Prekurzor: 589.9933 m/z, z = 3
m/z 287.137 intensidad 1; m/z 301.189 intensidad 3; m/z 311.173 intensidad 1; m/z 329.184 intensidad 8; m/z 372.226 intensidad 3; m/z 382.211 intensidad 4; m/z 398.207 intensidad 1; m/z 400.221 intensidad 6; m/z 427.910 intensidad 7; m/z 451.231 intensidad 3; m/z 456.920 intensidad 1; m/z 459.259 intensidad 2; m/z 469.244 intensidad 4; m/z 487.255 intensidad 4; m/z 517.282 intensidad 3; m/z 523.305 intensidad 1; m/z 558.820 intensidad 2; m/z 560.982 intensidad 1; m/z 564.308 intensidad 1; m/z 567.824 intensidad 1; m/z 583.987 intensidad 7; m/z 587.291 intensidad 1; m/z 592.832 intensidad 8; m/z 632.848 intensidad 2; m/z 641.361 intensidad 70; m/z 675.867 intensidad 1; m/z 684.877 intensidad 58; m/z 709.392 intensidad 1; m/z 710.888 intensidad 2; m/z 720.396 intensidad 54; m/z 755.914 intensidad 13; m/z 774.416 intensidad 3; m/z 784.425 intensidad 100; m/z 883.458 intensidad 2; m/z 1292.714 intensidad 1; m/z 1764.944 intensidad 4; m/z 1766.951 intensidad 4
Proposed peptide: SLGAASPPLAEAGAPRRF, good, 90%
Elemental formula: C78H126N24O23; Theoretical neutral mass: 1766.9428 Da; Precursor error: +8.6 ppm; Share of listed intensity explained: 90%; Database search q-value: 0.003; Source protein: ProSAAS (ProSAAS, A0A5N4C195); Taxon: Camelus dromedarius; Precursor neutral mass: 1766.958 Da; Order not fixed by the main ion series: P8-F18
Fragment matches:
- 287.137: GAAS internal
- 301.189: a4
- 311.173: b4-18
- 329.184: b4
- 372.226: a5
- 382.211: b5-18
- 400.221: b5
- 459.259: a6
- 469.244: b6-18
- 487.255: b6
- 560.982: y17^3
- 583.987: parent-18^3
- 592.832: y11^2
- 632.848: y12-17^2
- 641.361: y12^2
- 675.867: y13-18^2
- 684.877: y13^2
- 720.396: y14^2
- 755.914: y15^2
- 784.425: y16^2

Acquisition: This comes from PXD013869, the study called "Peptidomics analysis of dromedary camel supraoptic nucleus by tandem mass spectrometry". The sample was sourced from Camelus dromedarius. Seasonal peptidomics of the dromedary camel supraoptic nucleus, part of a study linking hypothalamo-neurohypophyseal system adaptation to summer dehydration. Tissue extracts from summer (n=3) and winter (n=4) animals were pooled by season, fractionated by HPLC, and peptide-containing fractions were characterized by LC-MS/MS for qualitative comparison. Supraoptic nucleus extracted in aqueous 2,5-dihydroxybenzoic acid; extracts pooled by season, fractionated on C18 HPLC (HFBA) every 2 min; selected fractions analysed by nano-LC (PepMap C18, formic acid/acetonitrile) MS/MS on Bruker Impact HD with CaptiveSpray. Sample details: run type: fraction series; material: supraoptic nucleus; setting: winter; extract: aqueous 2,5-dihydroxybenzoic acid extract, C18 HPLC fraction. Enzyme: none (no digestion step). The experiment used impact HD as its mass spectrometer.